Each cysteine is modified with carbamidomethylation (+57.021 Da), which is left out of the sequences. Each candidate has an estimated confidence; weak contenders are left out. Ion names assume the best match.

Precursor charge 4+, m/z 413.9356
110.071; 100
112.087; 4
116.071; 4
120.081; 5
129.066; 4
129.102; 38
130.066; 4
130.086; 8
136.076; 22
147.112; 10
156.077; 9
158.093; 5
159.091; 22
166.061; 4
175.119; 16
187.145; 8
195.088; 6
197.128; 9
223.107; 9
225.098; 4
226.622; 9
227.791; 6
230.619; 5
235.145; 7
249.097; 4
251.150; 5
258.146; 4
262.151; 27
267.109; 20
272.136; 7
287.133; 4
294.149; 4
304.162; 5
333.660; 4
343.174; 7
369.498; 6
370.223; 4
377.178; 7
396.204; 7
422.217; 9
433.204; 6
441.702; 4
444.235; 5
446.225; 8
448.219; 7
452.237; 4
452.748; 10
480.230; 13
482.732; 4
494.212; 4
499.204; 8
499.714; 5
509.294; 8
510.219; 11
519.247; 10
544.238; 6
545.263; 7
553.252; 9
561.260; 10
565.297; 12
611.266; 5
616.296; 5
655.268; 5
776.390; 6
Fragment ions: 110.071 -> imm(H); 112.087 -> imm(R-NH3); 158.093 -> y1-NH3; 159.091 -> imm(W); 175.119 -> y1; 262.151 -> y2; 272.136 -> b2; 333.660 -> b5++; 343.174 -> b3; 377.178 -> y3; 441.702 -> b7++; 448.219 -> y4; 452.237 -> a4; 480.230 -> b4; 494.212 -> y9++; 499.204 -> b8++; 519.247 -> y5
Proposed peptide: RDAHWSEDHAADSR
Confidence in the match: 0.99
Mods: none; Matched intensity: 41%; Protein: ADP-ribose pyrophosphatase, mitochondrial (Nudt9, Q8BVU5); Protein positions: 335-348; Organism: Mus musculus; Stretches of unproven order: R1-D2, S6-E7

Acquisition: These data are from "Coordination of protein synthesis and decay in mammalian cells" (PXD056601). The sample material stems from Mus musculus. Proteins were subjected to digestion with trypsin. The spectra come from Orbitrap Exploris 480, and fragmentation was by HCD.